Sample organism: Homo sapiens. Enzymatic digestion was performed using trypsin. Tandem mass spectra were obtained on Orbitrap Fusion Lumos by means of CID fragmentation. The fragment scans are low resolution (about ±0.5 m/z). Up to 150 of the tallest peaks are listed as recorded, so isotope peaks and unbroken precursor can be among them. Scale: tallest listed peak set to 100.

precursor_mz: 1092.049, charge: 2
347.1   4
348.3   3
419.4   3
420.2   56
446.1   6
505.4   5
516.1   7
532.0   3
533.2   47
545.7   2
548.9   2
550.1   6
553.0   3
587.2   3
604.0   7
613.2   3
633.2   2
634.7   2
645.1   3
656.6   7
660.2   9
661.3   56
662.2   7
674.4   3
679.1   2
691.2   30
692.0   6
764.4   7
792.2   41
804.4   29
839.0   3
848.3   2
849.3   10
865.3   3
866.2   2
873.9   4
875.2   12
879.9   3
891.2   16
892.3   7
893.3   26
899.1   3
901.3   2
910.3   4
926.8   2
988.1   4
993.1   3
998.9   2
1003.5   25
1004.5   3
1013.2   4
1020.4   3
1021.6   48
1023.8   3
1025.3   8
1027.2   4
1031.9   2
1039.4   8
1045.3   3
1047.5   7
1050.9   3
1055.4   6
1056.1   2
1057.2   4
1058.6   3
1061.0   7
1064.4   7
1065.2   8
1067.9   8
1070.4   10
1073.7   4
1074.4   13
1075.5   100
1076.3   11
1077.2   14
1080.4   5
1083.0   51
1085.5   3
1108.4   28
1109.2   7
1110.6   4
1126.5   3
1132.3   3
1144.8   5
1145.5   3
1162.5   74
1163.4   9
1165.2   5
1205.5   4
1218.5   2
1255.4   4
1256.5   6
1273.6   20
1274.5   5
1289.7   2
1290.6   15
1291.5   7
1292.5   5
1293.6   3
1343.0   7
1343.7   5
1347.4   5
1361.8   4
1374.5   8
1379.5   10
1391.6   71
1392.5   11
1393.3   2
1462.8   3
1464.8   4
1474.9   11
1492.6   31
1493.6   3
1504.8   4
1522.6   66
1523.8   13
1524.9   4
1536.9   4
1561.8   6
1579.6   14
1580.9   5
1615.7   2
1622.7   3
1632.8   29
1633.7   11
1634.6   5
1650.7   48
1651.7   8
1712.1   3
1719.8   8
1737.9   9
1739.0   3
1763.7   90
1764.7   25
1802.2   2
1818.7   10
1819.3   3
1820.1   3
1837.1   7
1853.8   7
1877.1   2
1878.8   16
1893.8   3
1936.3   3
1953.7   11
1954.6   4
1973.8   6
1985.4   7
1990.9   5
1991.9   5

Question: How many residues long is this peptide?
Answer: Its length is 18 residues.

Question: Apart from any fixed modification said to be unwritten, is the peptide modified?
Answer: Yes. Mods: a TMTpro tag on the N-terminus.

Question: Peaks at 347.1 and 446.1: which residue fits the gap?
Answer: Measured gap 99.0 versus residue mass 99.1: a match to valine (V).

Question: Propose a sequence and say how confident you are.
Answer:
1. (tmtpro)-DIQMTQSPSSLSASVGDR | secure

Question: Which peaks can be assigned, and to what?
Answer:
347.1 → y3
420.2 → b1
446.1 → y4
533.2 → y5 or b2
587.2 → y6-NH3
633.2 → a3
661.3 → b3
662.2 → b3 iso1
691.2 → y7
692.0 → y7 iso1
764.4 → a4
792.2 → b4
804.4 → y8
875.2 → b5-H2O
891.2 → y9
892.3 → y9 iso1
893.3 → b5
1003.5 → b6-H2O
1021.6 → b6
1075.5 → y11
1076.3 → y11 iso1
1080.4 → a7
1083.0 → prec-H2O^2
1108.4 → b7
1145.5 → y12-NH3
1162.5 → y12
1163.4 → y12 iso1
1205.5 → b8
1273.6 → y13-NH3
1290.6 → y13
1291.5 → y13 iso1
1379.5 → b10
1391.6 → y14
1392.5 → y14 iso1
1492.6 → b11
1493.6 → b11 iso1
1522.6 → y15
1523.8 → y15 iso1
1561.8 → b12-H2O
1579.6 → b12
1632.8 → b13-H2O or y16-H2O
1650.7 → y16
1651.7 → y16 iso1
1719.8 → b14-H2O
1737.9 → b14
1739.0 → b14 iso1
1763.7 → y17
1764.7 → y17 iso1
1818.7 → b15-H2O
1893.8 → b16
1990.9 → b17-H2O

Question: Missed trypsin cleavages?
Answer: None were missed.

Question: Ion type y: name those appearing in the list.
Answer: y3, y4, y7, y8, y9, y11, y12, y13, y14, y15, y16 and y17.